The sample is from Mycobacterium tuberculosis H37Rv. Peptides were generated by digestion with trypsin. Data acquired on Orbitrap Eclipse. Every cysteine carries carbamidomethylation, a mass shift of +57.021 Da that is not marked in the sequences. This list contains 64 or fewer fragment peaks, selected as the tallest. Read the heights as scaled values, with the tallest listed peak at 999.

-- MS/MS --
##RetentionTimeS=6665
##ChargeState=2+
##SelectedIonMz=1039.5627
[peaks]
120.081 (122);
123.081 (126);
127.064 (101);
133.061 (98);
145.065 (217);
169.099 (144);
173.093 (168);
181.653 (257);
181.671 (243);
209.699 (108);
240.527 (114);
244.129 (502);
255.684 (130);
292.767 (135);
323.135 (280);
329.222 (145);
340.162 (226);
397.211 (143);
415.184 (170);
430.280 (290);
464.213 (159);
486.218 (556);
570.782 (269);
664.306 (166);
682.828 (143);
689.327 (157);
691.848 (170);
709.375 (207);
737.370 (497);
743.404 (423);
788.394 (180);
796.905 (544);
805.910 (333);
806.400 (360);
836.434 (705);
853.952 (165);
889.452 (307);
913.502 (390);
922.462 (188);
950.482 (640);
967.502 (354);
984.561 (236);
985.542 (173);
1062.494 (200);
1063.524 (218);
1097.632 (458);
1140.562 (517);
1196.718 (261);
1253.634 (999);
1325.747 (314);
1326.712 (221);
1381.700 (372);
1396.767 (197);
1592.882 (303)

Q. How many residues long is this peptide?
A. Its length is 21 residues.

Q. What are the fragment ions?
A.
| m/z | ion |
|---|---|
| 486.218 | b5 |
| 1097.632 | y11 |
| 743.404 | y7 |
| 913.502 | y9 |
| 967.502 | y10-17 |
| 1325.747 | y13 |
| 1592.882 | y16 |
| 430.280 | y4 |
| 1196.718 | y12 |
| 984.561 | y10 |
| 1396.767 | y14 |
| 415.184 | int PTTD |
| 169.099 | b2 |
| 397.211 | int PVAE |

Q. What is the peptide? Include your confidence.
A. APTTDPVAEVLAGLPTDAAIR [99%]